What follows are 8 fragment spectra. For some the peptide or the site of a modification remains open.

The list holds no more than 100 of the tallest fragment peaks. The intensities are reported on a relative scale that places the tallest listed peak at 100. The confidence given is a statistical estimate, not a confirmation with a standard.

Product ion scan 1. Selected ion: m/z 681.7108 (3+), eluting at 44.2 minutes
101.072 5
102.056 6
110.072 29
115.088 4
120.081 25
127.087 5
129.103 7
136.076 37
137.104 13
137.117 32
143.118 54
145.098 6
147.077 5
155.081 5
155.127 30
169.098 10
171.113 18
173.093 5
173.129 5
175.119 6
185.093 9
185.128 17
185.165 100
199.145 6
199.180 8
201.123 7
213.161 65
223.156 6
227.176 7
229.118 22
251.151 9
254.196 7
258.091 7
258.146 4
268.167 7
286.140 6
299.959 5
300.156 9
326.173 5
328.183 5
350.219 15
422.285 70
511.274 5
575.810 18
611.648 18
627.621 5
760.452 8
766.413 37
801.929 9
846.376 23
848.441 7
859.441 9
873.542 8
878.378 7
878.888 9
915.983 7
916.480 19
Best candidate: VLLDAPC(cam)SGTGVISK(+8)DPAVK(+8)
Confidence: strong, 90%
PTMs: carbamidomethylation on C7, a heavy SILAC label on K15 and a heavy SILAC label on K20; Elemental formula: C76[13C]12H151N19[15N]4O29S; Precursor error: +2.6 ppm; Bonds covered: 9 of 19; Source protein: 28S rRNA (cytosine(4447)-C(5))-methyltransferase (NOP2, P46087); Position in protein: 457-476; Measured neutral mass: 2042.111 Da; Order taken from the database: V1-L2, P6-V12, S14-D16, P17-A18
Peaks accounted for: {"y1-H2O": 137.12, "y1": 155.13, "a2": 185.17, "b2": 213.16, "y2": 254.20, "int TGV": 258.15, "int PAV": 268.17, "int LDA": 300.16, "y4": 422.29, "y7": 760.45, "y15²⁺": 766.41, "y16²⁺": 801.93, "y17²⁺": 859.44, "y8": 873.54, "y18²⁺": 915.98}

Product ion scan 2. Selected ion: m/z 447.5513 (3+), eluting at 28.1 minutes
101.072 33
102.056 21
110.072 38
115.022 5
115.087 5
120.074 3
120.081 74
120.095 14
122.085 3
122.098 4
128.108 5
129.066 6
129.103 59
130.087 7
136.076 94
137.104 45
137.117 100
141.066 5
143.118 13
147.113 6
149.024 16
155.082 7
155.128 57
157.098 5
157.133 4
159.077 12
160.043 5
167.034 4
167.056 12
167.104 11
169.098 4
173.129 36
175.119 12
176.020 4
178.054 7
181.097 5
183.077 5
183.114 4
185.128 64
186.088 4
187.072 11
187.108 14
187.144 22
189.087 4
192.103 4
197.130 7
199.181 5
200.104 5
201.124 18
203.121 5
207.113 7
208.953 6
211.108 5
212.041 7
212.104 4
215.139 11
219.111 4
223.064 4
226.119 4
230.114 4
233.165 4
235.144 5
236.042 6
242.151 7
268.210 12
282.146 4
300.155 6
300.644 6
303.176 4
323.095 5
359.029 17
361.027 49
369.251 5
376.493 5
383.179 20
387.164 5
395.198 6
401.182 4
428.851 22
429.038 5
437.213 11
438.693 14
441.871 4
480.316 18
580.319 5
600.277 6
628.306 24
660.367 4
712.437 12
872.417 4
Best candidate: no peptide assigned
Measured neutral mass: 1339.632 Da

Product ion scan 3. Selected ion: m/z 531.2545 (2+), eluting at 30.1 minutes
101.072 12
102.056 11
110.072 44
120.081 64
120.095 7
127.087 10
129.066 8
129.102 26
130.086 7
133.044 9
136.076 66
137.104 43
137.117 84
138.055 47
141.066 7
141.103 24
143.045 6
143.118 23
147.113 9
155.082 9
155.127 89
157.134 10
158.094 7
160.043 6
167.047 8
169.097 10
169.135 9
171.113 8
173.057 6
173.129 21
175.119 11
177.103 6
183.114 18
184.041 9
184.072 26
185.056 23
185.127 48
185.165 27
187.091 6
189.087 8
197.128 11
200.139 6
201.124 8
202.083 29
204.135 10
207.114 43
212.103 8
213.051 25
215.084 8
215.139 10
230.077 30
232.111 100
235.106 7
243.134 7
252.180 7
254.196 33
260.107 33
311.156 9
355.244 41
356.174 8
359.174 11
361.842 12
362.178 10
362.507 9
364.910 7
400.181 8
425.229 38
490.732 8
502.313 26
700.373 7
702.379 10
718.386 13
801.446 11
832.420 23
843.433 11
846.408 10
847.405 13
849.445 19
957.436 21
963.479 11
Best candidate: NDNDTFTVK(+8)
Confidence: very strong, 99%
PTMs: a heavy SILAC label on K9; Elemental formula: C38[13C]6H68N10[15N]2O18; Precursor error: +2.6 ppm; Bonds covered: 6 of 8; Measured neutral mass: 1060.494 Da; Order taken from the database: N1-D2, D4-T5
Peaks accounted for: {"Imm-F": 120.08, "y1-H2O": 137.12, "y1": 155.13, "a2": 202.08, "b2-NH3": 213.05, "b2": 230.08, "y2": 254.20, "y3": 355.24, "y4": 502.31, "y6-H2O": 700.37, "y6": 718.39}

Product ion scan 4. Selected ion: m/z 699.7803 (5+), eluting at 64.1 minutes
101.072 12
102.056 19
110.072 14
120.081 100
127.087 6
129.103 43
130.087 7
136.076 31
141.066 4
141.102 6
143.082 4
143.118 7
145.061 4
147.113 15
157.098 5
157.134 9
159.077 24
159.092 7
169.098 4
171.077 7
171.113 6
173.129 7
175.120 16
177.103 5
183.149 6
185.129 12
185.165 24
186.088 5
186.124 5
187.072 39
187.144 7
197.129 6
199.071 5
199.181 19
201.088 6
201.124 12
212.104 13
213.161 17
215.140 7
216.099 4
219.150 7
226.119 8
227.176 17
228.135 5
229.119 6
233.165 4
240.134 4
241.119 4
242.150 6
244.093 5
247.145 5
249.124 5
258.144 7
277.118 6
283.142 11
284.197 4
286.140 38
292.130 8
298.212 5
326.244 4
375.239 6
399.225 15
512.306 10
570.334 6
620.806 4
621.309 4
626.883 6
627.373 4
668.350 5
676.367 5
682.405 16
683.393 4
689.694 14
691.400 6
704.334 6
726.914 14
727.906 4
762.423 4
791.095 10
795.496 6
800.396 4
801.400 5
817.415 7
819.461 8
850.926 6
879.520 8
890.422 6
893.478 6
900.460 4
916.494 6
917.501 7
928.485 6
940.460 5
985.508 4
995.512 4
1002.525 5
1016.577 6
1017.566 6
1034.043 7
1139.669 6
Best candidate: DAVLLVFANKQDLPNAM(ox)NAAEITDKLGLHSLR picked at isotope +1
Confidence: strong, 95%
PTMs: oxidation on M17; Elemental formula: C153H253N43O48S; Bonds covered: 17 of 31; Measured neutral mass: 3493.865 Da (M+1 peak); Order taken from the database: D1-A2, V6-L13, A16-M17, T23-K25, G27-H29, S30-L31
Peaks accounted for: {"Imm-Q": 101.07, "Imm-E": 102.06, "Imm-H": 110.07, "Imm-F": 120.08, "a2": 159.08, "y1": 175.12, "b2": 187.07, "y6³⁺": 228.14, "a3": 258.14, "int PNA": 283.14, "int AVL": 284.20, "b3": 286.14, "int VLL": 326.24, "y3": 375.24, "b4": 399.23, "b5": 512.31, "y10²⁺": 570.33, "y11²⁺": 626.88, "y6": 682.41, "y19³⁺": 689.69, "y12²⁺": 691.40, "y13²⁺": 726.91, "y14²⁺": 762.42, "y7": 795.50, "y15²⁺": 819.46, "b25³⁺": 900.46, "y17²⁺": 928.49, "y18²⁺": 985.51, "y19²⁺": 1034.04, "y10": 1139.67}

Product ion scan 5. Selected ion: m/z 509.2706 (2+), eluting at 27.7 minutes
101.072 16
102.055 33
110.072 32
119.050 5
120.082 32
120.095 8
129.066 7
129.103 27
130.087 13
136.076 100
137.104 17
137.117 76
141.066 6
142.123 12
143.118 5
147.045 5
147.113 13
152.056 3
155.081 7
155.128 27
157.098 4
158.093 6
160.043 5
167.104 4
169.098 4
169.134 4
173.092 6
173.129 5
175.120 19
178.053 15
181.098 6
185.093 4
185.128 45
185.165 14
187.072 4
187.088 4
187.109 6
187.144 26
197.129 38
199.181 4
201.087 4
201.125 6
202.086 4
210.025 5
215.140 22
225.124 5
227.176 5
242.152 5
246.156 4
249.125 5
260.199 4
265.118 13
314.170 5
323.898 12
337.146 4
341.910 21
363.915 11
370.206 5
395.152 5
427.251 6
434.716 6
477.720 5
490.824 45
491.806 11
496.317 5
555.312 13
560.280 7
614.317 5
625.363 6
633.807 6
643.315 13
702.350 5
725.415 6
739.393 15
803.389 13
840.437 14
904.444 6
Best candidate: ITTM(ox)QLER(+10)
Confidence: very strong, 99%
PTMs: oxidation on M4 and a heavy SILAC label on R8; Elemental formula: C35[13C]6H74N8[15N]4O15S; Precursor error: +6.5 ppm; Bonds covered: 7 of 7; Source protein: Eukaryotic translation initiation factor 3 subunit A (EIF3A, Q14152); Position in protein: 733-740; Measured neutral mass: 1016.527 Da; Order taken from the database: none
Peaks accounted for: {"Imm-Q": 101.07, "Imm-E": 102.06, "y1": 185.13, "a2": 187.14, "b2-H2O": 197.13, "b2": 215.14, "y2": 314.17, "y3": 427.25, "y4": 555.31, "y5": 702.35, "y6-CH4SO": 739.39, "y6": 803.39, "y7": 904.44}

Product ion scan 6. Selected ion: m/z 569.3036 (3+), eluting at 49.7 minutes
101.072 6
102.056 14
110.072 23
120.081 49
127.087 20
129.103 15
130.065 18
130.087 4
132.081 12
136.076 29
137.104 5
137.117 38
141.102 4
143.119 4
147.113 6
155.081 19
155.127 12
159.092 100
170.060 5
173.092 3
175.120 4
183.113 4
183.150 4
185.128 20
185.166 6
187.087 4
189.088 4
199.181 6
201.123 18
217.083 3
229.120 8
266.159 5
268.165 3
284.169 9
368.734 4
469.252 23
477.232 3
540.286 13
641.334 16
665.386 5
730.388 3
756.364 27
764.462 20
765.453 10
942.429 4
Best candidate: GPIK(+8)FNVWDTAGQEK(+8)
Confidence: very strong, 99%
PTMs: a heavy SILAC label on K4 and a heavy SILAC label on K15; Elemental formula: C65[13C]12H116N16[15N]4O23; Precursor error: +4.9 ppm; Bonds covered: 10 of 14; Source protein: GTP-binding nuclear protein Ran (RAN, P62826); Position in protein: 57-71; Measured neutral mass: 1704.889 Da; Order taken from the database: G1-P2, K4-N6, G12-Q13
Peaks accounted for: {"Imm-Q": 101.07, "Imm-E": 102.06, "Imm-F": 120.08, "a2": 127.09, "y1-H2O": 137.12, "b2": 155.08, "y1": 155.13, "Imm-W": 159.09, "int TA": 173.09, "int DT-CO": 189.09, "int DT": 217.08, "y2-H2O": 266.16, "b3": 268.17, "y2": 284.17, "y4": 469.25, "y5": 540.29, "y6": 641.33, "b6": 665.39, "y7": 756.36, "b7": 764.46, "y8": 942.43}

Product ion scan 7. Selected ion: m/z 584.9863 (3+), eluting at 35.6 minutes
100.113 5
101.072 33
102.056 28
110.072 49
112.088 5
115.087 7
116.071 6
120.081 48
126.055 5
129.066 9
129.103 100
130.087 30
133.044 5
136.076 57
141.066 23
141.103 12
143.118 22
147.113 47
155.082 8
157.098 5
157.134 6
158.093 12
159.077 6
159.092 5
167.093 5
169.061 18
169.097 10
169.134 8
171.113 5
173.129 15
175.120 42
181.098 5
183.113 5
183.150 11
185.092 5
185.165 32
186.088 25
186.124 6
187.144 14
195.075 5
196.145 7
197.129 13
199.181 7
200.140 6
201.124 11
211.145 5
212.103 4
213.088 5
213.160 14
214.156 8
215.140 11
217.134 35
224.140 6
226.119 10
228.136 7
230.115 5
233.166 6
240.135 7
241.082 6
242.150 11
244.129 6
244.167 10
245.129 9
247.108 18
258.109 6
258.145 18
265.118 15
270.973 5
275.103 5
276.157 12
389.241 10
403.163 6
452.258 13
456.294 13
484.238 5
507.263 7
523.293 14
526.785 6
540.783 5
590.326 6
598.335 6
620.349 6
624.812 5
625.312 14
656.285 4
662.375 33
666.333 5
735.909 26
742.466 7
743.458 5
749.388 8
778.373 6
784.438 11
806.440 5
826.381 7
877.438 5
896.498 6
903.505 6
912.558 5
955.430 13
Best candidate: ANPFGGASH(cam)AKGIVLEK
Confidence: very weak, 20%
Competing matches: ANPFGGASHAK(cam)GIVLEK, very weak, 15%
Too few site-determining ions to place the modification firmly.
Measured neutral mass: 1751.937 Da
Peaks accounted for for the first candidate: {"Imm-E": 102.06, "Imm-H": 110.07, "Imm-F": 120.08, "y1-H2O": 129.10, "y1-NH3": 130.09, "y1": 147.11, "a2": 158.09, "b2-NH3": 169.06, "b2": 186.09, "y2-H2O": 258.15, "y2": 276.16, "y3": 389.24, "y15³⁺": 523.29, "b13-NH3²⁺": 624.81, "y13²⁺": 662.38, "y14²⁺": 735.91, "y15²⁺": 784.44}

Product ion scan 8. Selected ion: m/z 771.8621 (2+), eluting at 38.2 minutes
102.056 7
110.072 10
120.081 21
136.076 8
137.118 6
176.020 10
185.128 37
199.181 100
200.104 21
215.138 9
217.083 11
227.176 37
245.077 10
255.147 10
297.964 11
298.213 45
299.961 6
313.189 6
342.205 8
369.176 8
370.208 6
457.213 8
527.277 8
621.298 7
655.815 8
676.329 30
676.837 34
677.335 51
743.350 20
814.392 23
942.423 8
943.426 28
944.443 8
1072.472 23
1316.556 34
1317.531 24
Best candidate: LLDEEEATDNDLR(+10)
Confidence: very strong, 99%
PTMs: a heavy SILAC label on R13; Elemental formula: C56[13C]6H101N13[15N]4O28; Precursor error: +0.8 ppm; Bonds covered: 9 of 12; Source protein: Programmed cell death 6-interacting protein (PDCD6IP, Q8WUM4); Position in protein: 457-469; Measured neutral mass: 1541.710 Da; Order taken from the database: T8-D9, N10-D11
Peaks accounted for: {"Imm-E": 102.06, "y1": 185.13, "a2": 199.18, "int TD": 217.08, "b2": 227.18, "int DE": 245.08, "y2": 298.21, "b3": 342.21, "y4": 527.28, "y6": 743.35, "y7": 814.39, "y8": 943.43, "y9": 1072.47, "y11": 1316.56}

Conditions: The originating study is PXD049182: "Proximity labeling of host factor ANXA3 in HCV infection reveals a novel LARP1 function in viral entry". The sample: organism: Homo sapiens; hepatitis C virus; strain: Huh7.5; material: cell lysate streptavidin pull-down; extract: biotinylated proteins, streptavidin enrichment, in-gel trypsin digest. Proteins were subjected to digestion with trypsin. The instrument in this experiment was Q Exactive; ions were fragmented by HCD.